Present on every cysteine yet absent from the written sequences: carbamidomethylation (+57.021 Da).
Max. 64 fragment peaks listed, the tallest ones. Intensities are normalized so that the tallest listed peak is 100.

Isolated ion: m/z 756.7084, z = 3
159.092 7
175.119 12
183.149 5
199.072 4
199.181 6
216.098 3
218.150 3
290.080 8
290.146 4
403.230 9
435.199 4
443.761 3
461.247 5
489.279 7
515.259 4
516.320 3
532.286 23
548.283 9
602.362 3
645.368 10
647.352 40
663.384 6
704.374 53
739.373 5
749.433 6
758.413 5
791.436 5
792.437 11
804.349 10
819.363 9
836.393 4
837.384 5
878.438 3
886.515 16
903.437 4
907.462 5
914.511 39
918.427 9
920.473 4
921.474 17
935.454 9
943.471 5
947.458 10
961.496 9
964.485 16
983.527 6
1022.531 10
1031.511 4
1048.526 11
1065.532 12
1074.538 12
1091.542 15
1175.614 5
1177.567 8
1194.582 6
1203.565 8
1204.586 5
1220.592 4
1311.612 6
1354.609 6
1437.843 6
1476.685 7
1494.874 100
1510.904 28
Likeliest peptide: RYDLVGPICETGDFLAK[+43.0058]DR
Reliability: 90%
Mods: carbamylation on K17; Chemical formula: C98H154N28O32S; Monoisotopic mass: 2267.1005 Da; Explained intensity: 45%; Backbone bonds with an ion: 15 of 18; Protein match: Diaminopimelate decarboxylase (lysA, P19572); Residues: 334-352
Peak annotations: 175.119 y1 | 290.080 int CE | 290.146 y2 | 435.199 b3 | 461.247 y3 | 515.259 y4-NH3 | 532.286 y4 | 548.283 b4 | 645.368 y5 | 647.352 b5 | 704.374 b6 | 792.437 y6 | 886.515 a8 | 907.462 y7 | 914.511 b8 | 947.458 y8-NH3 | 964.485 y8 | 1065.532 y9 | 1074.538 b9 | 1194.582 y10 | 1354.609 y11 | 1476.685 b13

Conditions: Source species: Pseudomonas aeruginosa BWHPSA046. Sample conditions: strain: PAO1; material: total cell lysate; extract: streptavidin enrichment of desthiobiotin-clicked proteins. Digested with trypsin. MS used: Q Exactive Plus. Fragments with a clear isotope pattern were recalculated as singly charged ions.